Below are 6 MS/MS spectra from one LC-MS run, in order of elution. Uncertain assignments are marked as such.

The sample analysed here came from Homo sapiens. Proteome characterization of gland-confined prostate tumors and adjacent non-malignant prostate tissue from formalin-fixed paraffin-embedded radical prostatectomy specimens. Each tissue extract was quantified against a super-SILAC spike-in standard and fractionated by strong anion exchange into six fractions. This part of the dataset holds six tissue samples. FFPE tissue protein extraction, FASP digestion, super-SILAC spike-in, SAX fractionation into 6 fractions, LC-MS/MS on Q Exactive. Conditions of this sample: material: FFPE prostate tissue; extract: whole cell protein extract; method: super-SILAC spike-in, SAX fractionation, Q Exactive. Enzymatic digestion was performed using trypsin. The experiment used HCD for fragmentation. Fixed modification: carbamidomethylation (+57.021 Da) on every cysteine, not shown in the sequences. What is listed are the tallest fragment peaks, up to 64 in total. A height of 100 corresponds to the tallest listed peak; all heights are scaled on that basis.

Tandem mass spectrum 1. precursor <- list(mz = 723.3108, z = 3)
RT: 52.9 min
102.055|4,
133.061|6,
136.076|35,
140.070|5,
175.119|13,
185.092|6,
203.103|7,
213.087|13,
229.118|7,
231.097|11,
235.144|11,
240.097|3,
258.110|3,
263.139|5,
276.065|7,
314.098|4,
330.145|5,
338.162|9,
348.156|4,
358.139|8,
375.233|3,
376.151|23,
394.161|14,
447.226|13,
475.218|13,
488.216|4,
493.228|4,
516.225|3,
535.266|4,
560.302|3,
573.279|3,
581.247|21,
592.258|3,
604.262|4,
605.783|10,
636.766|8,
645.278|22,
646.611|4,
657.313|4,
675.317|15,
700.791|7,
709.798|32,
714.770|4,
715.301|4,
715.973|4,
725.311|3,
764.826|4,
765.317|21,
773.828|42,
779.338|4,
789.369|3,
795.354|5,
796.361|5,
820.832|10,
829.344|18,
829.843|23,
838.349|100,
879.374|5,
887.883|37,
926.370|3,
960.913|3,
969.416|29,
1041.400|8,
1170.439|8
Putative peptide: ETYVEQEQGENAN(+0.98)DRNDR
Posterior probability: 90%
Other contenders: ETYVEQEQGEN(+0.98)ANDRNDR 5%
Same sequence; the site is what is uncertain.
Elemental formula: C85H130N28O39
Protein match: Exosome complex exonuclease RRP44 (DIS3, Q9Y2L1)
Location: 130-147
Ion assignments (best match):
mz,ion
175.119,y1
675.317,y5
338.162,y5(2+)
488.216,y8(2+)
581.247,y10(2+)
645.278,y11(2+)
709.798,y12(2+)
773.828,y13(2+)
838.349,y14(2+)
887.883,y15(2+)
592.258,y15(3+)
969.416,y16(2+)
646.611,y16(3+)
231.097,b2
394.161,b3
493.228,b4
879.374,b7
657.313,y5-H2O
636.766,y11-NH3(2+)
700.791,y12-H2O(2+)
764.826,y13-H2O(2+)
765.317,y13-NH3(2+)
829.344,y14-H2O(2+)
829.843,y14-NH3(2+)
213.087,b2-H2O
376.151,b3-H2O
475.218,b4-H2O
604.262,b5-H2O
102.055,a1
203.103,a2
229.118,int. VE
235.144,int. YV-CO
240.097,int. EQ-H2O
258.110,int. EQ
263.139,int. YV
136.076,imm Y

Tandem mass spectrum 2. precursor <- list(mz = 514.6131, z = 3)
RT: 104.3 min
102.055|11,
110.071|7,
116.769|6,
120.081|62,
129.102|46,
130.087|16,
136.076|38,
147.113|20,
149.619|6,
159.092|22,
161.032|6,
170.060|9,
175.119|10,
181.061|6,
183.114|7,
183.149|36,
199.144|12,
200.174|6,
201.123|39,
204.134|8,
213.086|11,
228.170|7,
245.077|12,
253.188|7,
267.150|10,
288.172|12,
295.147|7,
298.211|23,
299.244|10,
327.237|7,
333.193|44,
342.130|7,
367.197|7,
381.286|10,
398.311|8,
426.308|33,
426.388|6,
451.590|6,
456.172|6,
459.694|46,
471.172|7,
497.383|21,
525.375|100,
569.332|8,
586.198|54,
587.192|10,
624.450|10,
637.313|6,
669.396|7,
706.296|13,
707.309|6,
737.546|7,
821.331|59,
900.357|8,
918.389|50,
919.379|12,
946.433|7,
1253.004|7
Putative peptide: KVVVVVPN(+0.98)EEDWK
Posterior probability: 99%
Elemental formula: C71H112N16O22
Protein match: Heterogeneous nuclear ribonucleoprotein U-like protein 2 (HNRNPUL2, Q1KMD3)
Location: 558-570
Ion assignments:
mz,ion
147.113,y1
333.193,y2
706.296,y5
821.331,y6
918.389,y7
459.694,y7(2+)
228.170,b2
327.237,b3
426.308,b4
525.375,b5
624.450,b6
129.102,y1-H2O
130.087,y1-NH3
900.357,y7-H2O
200.174,a2
299.244,a3
398.311,a4
497.383,a5
199.144,int. VV
213.086,int. PN(+0.98)
245.077,int. N(+0.98)E
298.211,int. VVV
342.130,int. PN(+0.98)E
471.172,int. PN(+0.98)EE
586.198,int. PN(+0.98)EED
102.055,imm E
159.092,imm W

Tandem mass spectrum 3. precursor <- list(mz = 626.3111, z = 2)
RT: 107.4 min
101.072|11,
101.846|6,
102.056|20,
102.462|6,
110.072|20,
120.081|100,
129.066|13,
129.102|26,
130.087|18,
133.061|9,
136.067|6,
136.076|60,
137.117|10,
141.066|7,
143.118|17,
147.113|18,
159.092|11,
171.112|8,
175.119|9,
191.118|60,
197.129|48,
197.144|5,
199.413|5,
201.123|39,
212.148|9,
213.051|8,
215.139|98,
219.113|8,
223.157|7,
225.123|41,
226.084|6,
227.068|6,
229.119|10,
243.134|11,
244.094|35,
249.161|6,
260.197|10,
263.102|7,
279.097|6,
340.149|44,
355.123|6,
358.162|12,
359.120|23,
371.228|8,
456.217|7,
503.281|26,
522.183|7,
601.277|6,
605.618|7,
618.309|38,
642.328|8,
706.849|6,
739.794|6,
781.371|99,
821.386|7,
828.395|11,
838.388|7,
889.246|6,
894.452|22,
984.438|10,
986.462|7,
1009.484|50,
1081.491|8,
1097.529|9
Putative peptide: ELDLYDN(+0.98)QIK
Posterior probability: 55%
Other contenders: ELDLYDNQ(+0.98)IK 45%
Same sequence; the site is what is uncertain.
Protein match: Protein phosphatase 1 regulatory subunit 7 (PPP1R7, Q15435)
Location: 124-133
Ion assignments (best match):
mz,ion
147.113,y1
260.197,y2
503.281,y4
618.309,y5
781.371,y6
894.452,y7
1009.484,y8
243.134,b2
358.162,b3
129.102,y1-H2O
130.087,y1-NH3
371.228,y3-NH3
601.277,y5-NH3
225.123,b2-H2O
340.149,b3-H2O
102.056,a1
215.139,a2
201.123,int. LD-CO
229.119,int. LD
244.094,int. N(+0.98)Q
279.097,int. YD
359.120,int. DN(+0.98)Q
522.183,int. YDN(+0.98)Q
101.072,imm Q
136.076,imm Y

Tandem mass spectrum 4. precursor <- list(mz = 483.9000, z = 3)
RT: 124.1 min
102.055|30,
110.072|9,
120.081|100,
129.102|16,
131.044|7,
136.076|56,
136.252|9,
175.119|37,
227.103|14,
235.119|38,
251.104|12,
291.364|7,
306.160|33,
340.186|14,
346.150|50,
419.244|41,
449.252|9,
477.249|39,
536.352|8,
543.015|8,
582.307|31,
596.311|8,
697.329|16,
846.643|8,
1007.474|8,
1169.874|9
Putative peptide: HPELFEDYLMR
Posterior probability: 99%
Elemental formula: C66H96N16O19S
Protein match: Dual 3',5'-cyclic-AMP and -GMP phosphodiesterase 11A (PDE11A, Q9HCR9)
Location: 18-28
Ion assignments:
mz,ion
175.119,y1
306.160,y2
419.244,y3
582.307,y4
697.329,y5
235.119,b2
477.249,b4
346.150,b3-H2O
449.252,a4
227.103,int. PE
340.186,int. PEL
102.055,imm E
110.072,imm H
120.081,imm F
136.076,imm Y

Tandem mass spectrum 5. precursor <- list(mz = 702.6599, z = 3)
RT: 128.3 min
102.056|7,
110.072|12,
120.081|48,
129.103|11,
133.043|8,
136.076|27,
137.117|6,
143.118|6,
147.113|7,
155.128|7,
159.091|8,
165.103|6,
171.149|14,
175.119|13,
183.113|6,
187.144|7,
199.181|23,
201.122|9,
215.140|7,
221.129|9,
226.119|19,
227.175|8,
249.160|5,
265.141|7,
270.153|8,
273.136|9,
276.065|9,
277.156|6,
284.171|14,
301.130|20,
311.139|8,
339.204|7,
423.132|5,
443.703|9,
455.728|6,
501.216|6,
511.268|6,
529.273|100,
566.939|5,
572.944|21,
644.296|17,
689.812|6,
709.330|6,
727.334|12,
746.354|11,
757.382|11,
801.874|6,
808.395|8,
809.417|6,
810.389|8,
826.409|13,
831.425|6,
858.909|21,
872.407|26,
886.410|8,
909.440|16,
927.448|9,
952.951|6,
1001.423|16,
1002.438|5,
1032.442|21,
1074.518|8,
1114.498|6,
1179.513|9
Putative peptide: HYPLN(+0.98)TVTFCDLDPQER
Posterior probability: 99%
Elemental formula: C92H136N24O31S
Protein match: Tensin-1 (TNS1, Q9HBL0)
Location: 1764-1780
Ion assignments:
mz,ion
175.119,y1
529.273,y4
265.141,y4(2+)
644.296,y5
757.382,y6
872.407,y7
1032.442,y8
1179.513,y9
301.130,b2
511.268,b4
727.334,b6
826.409,b7
927.448,b8
1074.518,b9
709.330,b6-H2O
808.395,b7-H2O
909.440,b8-H2O
273.136,a2
183.113,int. TV-H2O
201.122,int. TV
226.119,int. PQ
276.065,int. CD
423.132,int. FCD
102.056,imm E
110.072,imm H
120.081,imm F
133.043,imm C(cam)
136.076,imm Y

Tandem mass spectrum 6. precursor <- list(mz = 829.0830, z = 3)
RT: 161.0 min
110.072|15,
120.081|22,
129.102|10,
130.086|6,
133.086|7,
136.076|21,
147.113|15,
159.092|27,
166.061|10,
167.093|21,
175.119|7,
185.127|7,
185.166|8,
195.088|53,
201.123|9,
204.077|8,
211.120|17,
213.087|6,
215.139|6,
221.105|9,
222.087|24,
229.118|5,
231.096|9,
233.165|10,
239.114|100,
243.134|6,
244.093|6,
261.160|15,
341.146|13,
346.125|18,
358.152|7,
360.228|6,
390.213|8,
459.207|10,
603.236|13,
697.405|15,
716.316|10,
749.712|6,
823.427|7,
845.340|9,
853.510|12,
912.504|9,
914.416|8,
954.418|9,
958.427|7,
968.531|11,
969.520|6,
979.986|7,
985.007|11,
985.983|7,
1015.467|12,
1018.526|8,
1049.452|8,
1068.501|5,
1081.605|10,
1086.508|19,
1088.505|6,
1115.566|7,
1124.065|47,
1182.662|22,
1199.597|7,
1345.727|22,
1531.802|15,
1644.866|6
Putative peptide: THPDQ(+0.98)FNLWYTLDRPPIGWK
Posterior probability: 55%
Other contenders: THPDQFN(+0.98)LWYTLDRPPIGWK 45%
Same sequence; the site is what is uncertain.
Protein match: NADH-cytochrome b5 reductase 2 (CYB5R2, Q6BCY4)
Location: 203-222
Ion assignments (best match):
mz,ion
147.113,y1
390.213,y3
697.405,y6
853.510,y7
968.531,y8
1081.605,y9
1182.662,y10
1345.727,y11
1531.802,y12
1124.065,y18(2+)
749.712,y18(3+)
239.114,b2
129.102,y1-H2O
130.086,y1-NH3
221.105,b2-H2O
1068.501,b18-NH3(2+)
211.120,a2
201.123,int. LD-CO
213.087,int. PD
215.139,int. TL
229.118,int. LD
110.072,imm H
120.081,imm F
136.076,imm Y
159.092,imm W